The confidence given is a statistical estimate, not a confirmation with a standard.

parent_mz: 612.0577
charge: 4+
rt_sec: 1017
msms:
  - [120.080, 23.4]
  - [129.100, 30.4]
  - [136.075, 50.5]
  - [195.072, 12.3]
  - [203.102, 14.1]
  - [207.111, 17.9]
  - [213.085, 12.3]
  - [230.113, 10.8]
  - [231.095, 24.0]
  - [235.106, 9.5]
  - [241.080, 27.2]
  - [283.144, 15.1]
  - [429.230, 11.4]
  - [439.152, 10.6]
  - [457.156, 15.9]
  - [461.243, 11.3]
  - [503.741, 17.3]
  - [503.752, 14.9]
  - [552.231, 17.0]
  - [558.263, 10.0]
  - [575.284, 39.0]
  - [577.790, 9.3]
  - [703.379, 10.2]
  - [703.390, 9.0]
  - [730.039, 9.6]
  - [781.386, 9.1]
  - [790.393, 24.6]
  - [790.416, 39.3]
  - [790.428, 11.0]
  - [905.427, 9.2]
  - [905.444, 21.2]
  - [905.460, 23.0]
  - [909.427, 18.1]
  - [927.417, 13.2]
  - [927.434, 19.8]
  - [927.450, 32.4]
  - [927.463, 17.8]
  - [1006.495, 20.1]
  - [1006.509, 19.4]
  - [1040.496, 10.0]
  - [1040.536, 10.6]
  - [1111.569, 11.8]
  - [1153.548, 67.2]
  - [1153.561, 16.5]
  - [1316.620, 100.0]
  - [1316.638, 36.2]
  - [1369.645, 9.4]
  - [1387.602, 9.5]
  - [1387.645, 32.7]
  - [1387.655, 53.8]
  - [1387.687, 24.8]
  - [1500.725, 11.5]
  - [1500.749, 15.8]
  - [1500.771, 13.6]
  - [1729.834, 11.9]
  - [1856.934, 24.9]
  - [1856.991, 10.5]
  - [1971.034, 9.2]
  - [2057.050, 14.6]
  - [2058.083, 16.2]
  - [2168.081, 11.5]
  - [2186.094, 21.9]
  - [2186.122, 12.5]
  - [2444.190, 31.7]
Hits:
#1 EEESLKTQLAYFTDSKNTGRQ 0.99
Chemical formula: C104H165N29O39; Calculated monoisotopic mass: 2444.1819 Da; Share of listed intensity explained: 50%; Organism: Homo sapiens; Neutral mass: 2444.202 Da; Stretches of unproven order: L5-K6, T7-Q8, T18-Q21
Peak identities: imm F at 120.08; imm Y at 136.08; int. AY-CO at 207.11; int. TQ at 230.11; a(2) at 231.10; int. AY at 235.11; b(2)-H2O at 241.08; b(4)-H2O at 457.16; y(4) at 461.24; y(9)(2+) at 503.75; y(5)-NH3 at 558.26; y(5) at 575.28; y(6) at 703.39; y(7) at 790.42; y(8) at 905.44; b(8)-H2O at 927.43; b(16)-NH3(2+) at 927.45; y(9) at 1006.50; b(9)-H2O at 1040.54; b(10)-H2O at 1111.57; y(10) at 1153.56; y(11) at 1316.62; y(12)-H2O at 1369.65; y(12) at 1387.66; y(13) at 1500.75; y(15) at 1729.83; y(17) at 1971.03; y(18) at 2058.08

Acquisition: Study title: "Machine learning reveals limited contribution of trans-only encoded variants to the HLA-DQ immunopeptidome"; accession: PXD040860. Organism: Homo sapiens. HLA-DQ-bound peptides were purified with an HLA-DQ-specific antibody from 16 HLA-homozygous B lymphoblastoid cell lines covering 14 frequent HLA-DQ molecules. The data were used to train and evaluate a peptide presentation predictor and to test whether trans-only HLA-DQ alpha/beta variants contribute to the HLA-DQ immunopeptidome. Each cell line's eluate was fractionated by reversed-phase HPLC, and each fraction was run separately. The sample: run type: fraction series; strain: IHW09061; material: HLA-homozygous B lymphoblastoid cells; medium: RPMI with 15% fetal bovine serum and sodium pyruvate; extract: HLA-DQ-bound peptides (SPVL3 antibody affinity eluate); fraction: RP-HPLC fraction 21. Peptides analyzed as is, no protease digest. Acquisition instrument: TripleTOF 5600.